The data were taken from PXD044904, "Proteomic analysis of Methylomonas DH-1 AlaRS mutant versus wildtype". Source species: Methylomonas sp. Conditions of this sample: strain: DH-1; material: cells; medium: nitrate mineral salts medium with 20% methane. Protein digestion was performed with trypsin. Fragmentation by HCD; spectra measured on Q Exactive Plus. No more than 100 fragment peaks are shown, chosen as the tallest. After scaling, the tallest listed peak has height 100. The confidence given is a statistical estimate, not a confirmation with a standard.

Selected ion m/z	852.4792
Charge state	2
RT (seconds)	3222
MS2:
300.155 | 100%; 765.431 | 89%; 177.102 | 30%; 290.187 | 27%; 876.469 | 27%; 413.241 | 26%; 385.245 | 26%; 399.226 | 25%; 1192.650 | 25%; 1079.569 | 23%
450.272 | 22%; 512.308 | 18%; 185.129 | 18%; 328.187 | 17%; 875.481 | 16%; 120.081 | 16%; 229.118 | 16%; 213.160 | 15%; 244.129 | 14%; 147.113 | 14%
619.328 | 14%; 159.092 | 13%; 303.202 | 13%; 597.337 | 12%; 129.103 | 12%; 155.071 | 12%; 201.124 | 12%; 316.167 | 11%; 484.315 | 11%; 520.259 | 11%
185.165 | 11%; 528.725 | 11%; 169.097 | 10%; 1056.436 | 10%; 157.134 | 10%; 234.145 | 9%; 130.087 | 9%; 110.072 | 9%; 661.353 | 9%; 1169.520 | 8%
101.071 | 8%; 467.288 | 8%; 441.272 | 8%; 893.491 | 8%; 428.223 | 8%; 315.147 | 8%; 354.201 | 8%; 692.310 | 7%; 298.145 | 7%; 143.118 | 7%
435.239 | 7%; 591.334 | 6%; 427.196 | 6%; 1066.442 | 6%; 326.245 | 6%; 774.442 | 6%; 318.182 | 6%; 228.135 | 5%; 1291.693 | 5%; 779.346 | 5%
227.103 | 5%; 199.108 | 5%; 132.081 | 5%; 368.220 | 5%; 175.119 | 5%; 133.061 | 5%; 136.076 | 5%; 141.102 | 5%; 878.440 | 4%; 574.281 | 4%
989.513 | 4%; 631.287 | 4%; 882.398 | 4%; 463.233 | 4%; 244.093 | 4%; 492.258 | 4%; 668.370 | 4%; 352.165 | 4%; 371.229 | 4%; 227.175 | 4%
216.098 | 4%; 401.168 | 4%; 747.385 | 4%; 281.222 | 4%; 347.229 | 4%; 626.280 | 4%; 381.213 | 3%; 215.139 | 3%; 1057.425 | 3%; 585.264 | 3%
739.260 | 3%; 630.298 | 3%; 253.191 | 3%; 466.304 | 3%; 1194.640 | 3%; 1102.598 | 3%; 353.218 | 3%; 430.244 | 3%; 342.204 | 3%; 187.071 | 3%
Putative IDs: {"LADLVLWQPAFFGVK": "very high"}
Elemental formula: C85H126N18O19; Theoretical neutral mass: 1702.9447 Da; Matched intensity: 64%; Order not fixed by the main ion series: L1-A2, G13-V14
Labelled peaks: 147.113 [y1+]; 303.202 [y3+]; 450.272 [y4+]; 597.337 [y5+]; 668.370 [y6+]; 765.431 [y7+]; 893.491 [y8+]; 1079.569 [y9+]; 1192.650 [y10+]; 185.129 [b2+]; 300.155 [b3+]; 413.241 [b4+]; 512.308 [b5+]; 129.103 [y1-H2O+]; 130.087 [y1-NH3+]; 876.469 [y8-NH3+]; 157.134 [a2+]; 385.245 [a4+]; 484.315 [a5+]; 141.102 [internal PA-CO]; 169.097 [internal PA]; 185.165 [internal LV-CO]; 187.071 [internal AD]; 201.124 [internal DL-CO]; 213.160 [internal LV]; 229.118 [internal DL]; 315.147 [internal WQ]; 316.167 [internal PAF]; 326.245 [internal LVL]; 328.187 [internal DLV]; 352.165 [internal FFG]; 399.226 [internal ADLV]; 441.272 [internal DLVL]; 463.233 [internal PAFF]; 520.259 [internal PAFFG]; 619.328 [internal PAFFGV]; 101.071 [imm Q]; 120.081 [imm F]; 159.092 [imm W]